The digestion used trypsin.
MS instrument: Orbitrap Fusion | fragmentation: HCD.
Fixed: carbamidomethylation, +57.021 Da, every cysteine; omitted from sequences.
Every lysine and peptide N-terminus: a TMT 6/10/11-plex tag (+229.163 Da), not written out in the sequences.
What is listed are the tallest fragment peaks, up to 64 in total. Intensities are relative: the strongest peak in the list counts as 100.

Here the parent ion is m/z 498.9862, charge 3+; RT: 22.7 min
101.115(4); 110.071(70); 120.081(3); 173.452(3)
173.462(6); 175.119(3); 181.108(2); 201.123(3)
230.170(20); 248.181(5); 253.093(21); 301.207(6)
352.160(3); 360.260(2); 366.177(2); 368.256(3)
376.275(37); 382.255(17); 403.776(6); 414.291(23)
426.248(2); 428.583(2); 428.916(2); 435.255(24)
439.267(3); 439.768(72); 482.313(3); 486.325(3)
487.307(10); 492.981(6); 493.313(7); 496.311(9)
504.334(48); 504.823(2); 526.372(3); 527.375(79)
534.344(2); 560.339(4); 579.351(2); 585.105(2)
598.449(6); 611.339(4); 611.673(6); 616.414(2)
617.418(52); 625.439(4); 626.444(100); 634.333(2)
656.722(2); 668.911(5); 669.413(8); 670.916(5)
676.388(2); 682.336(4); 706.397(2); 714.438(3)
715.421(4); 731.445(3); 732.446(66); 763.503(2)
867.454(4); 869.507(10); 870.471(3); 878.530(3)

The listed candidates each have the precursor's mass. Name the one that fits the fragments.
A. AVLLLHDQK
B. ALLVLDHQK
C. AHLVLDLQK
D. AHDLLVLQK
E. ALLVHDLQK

It's E: ALLVHDLQK. Matched b and y ion counts: 8 for A, 10 for B, 11 for C, 8 for D and 16 for E.

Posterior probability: 99%
Matched peaks: 626.44 [b4]; 527.38 [b3]; 439.77 [b6^2]; 110.07 [H immonium]; 732.45 [y4]; 617.42 [y3]; 504.33 [y2]; 376.28 [y1]; 435.26 [y5^2]; 414.29 [b2]; 253.09 [internal HD]; 230.17 [cleaved tag]; 382.26 [b5^2]; 869.51 [y5]; 487.31 [y2-NH3]; 496.31 [b7^2]; 493.31 [prec-NH3^3]; 492.98 [prec-H2O^3]; 598.45 [a4]; 301.21 [b1]; 560.34 [b8^2]; 715.42 [y4-NH3]; 878.53 [b6]; 486.33 [y2-H2O]; 352.16 [internal VHD]; 714.44 [y4-H2O]; 426.25 [y5-H2O^2]; 366.18 [internal HDL]; 763.50 [b5]